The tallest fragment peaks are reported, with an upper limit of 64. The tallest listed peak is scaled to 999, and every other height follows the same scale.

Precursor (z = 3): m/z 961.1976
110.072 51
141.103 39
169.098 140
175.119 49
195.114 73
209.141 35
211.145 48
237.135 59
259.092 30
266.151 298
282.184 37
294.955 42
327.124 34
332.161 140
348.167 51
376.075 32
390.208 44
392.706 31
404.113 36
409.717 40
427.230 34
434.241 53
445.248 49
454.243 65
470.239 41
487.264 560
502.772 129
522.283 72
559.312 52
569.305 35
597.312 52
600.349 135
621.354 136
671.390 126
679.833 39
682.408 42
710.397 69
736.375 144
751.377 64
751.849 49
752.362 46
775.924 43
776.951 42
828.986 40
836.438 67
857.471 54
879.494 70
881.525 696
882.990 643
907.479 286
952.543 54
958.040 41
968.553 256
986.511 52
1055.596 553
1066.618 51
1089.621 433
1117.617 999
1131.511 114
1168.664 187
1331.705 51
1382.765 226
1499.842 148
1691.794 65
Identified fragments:
110.072  Imm-H
141.103  int. AP-CO
169.098  int. AP
175.119  y1
195.114  int. PP
209.141  int. HV-CO
211.145  int. PL
237.135  int. HV
266.151  int. PPA
282.184  int. APL
332.161  int. PAY
390.208  y3
409.717  b7-H2O++
434.241  int. PPAPA
445.248  int. PAYL
454.243  b8++
470.239  y4-NH3
487.264  y4
502.772  b9++
522.283  b4
559.312  b10++
600.349  y5
621.354  b5
671.390  y6
775.924  b15++
836.438  b7
857.471  b16++
881.525  y8
882.990  y17++
907.479  b8
968.553  y9
986.511  b9-H2O
1055.596  y10
1089.621  a10
1117.617  b10
1168.664  y11
1382.765  b13
1499.842  y14
Candidates, best first:
1. RHVEVSQAPLPPAPAYLSSPLALPSQR	0.99
Calculated mass: 2880.5610 Da | Precursor mass error: +3.5 ppm | Matched intensity: 84% | Bond coverage: 17 of 26 | Protein match: NF-kappa-B essential modulator (IKBKG, Q9Y6K9) | Residues: 359-385 | Taxon: Homo sapiens | Neutral mass: 2880.571 Da | Order not shown by the fragments: R1-E4, S6-Q7, P11-A13, P14-A15, P20-L21, S25-Q26

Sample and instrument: The biological source of the sample is Homo sapiens. The digesting enzyme was trypsin. The data were collected using HCD fragmentation.